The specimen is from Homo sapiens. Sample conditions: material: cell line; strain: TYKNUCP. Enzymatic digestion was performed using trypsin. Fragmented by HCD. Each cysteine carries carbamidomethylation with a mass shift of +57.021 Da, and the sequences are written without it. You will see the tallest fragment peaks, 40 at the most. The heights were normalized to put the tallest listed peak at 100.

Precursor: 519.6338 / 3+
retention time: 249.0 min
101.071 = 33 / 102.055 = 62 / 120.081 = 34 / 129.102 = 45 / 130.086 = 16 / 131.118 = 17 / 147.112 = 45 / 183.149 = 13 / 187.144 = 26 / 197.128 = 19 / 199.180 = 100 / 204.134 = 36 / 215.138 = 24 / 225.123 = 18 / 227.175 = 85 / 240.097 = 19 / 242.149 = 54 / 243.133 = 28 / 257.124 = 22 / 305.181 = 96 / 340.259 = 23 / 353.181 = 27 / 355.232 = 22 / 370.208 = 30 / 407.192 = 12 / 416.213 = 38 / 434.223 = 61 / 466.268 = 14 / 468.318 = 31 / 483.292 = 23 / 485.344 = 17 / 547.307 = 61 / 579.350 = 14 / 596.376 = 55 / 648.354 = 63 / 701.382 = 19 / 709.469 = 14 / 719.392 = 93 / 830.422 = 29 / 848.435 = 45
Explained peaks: imm Q 101.071, imm E 102.055, y1-H2O 129.102, y1-NH3 130.086, y1 147.112, int(TL-CO) 187.144, int(TL-H2O) 197.128, a2 199.180, y2 204.134, int(TL) 215.138, int(LE-H2O) 225.123, b2 227.175, int(LQ) 242.149, int(LE) 243.133, int(QQ) 257.124, y3 305.181, b3 340.259, int(LLQ) 355.232, int(LQQ) 370.208, y4-H2O 416.213, y4 434.223, b4 468.318, int(LLQQ) 483.292, y5 547.307, b5-NH3 579.350, b5 596.376, y6 648.354, y7-H2O 701.382, y7 719.392, y8-H2O 830.422, y8 848.435
Proposed peptide: LLLQQLEATLETGK (99%)
Molecular formula: C69H121N17O23; Monoisotopic mass: 1555.8821 Da; Error: -1.6 ppm; Explained intensity: 89%; Bond coverage: 12 of 13; Protein: N-alpha-acetyltransferase 25, NatB auxiliary subunit (NAA25, Q14CX7); Protein positions: 729-742; Precursor neutral mass: 1555.880 Da; Stretches of unproven order: none